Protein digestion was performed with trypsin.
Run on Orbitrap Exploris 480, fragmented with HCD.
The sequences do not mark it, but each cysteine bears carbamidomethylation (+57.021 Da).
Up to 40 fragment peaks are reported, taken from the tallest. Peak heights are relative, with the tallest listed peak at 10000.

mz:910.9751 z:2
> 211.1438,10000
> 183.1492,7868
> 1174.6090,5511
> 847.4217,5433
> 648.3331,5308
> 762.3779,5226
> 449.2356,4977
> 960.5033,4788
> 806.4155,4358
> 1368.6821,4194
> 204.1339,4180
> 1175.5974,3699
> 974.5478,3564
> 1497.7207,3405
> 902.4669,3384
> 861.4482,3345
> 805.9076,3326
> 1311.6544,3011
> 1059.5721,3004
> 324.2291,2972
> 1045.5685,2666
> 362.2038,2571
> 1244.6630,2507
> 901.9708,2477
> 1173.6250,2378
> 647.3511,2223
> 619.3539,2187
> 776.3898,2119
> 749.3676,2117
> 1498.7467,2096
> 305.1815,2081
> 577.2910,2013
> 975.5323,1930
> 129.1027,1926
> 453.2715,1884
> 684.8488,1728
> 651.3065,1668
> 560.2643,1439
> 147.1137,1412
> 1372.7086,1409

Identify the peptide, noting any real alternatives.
{"PIIEGHDVLAQAQSGTGK": "99%"}

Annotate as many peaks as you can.
mz,ion
129.1027,y1-H2O
147.1137,y1
183.1492,a2
204.1339,y2
211.1438,b2
305.1815,y3
324.2291,b3
362.2038,y4
449.2356,y5
453.2715,b4
560.2643,y6-NH3
577.2910,y6
619.3539,a6
647.3511,b6
648.3331,y7
684.8488,y14^2
749.3676,y15^2
762.3779,b7
776.3898,y8
805.9076,y16^2
806.4155,y16^2 M+1
847.4217,y9
861.4482,b8
901.9708,precursor-H2O^2
902.4669,precursor-NH3^2
960.5033,y10
1045.5685,b10
1059.5721,y11
1173.6250,b11
1174.6090,y12
1244.6630,b12
1311.6544,y13
1368.6821,y14
1372.7086,b13
1497.7207,y15
1498.7467,b15-H2O

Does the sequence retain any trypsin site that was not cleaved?
No, none.

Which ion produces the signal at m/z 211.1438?
mz=211.1438; ion=b2; description=the first 2 residues (PI), charge 1+

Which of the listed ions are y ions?
y1, y2, y3, y4, y5, y6, y7, y8, y9, y10, y11, y12, y13, y14, y15 and y16.

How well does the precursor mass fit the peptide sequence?
The computed m/z is 910.9787; the error is therefore -3.9 ppm.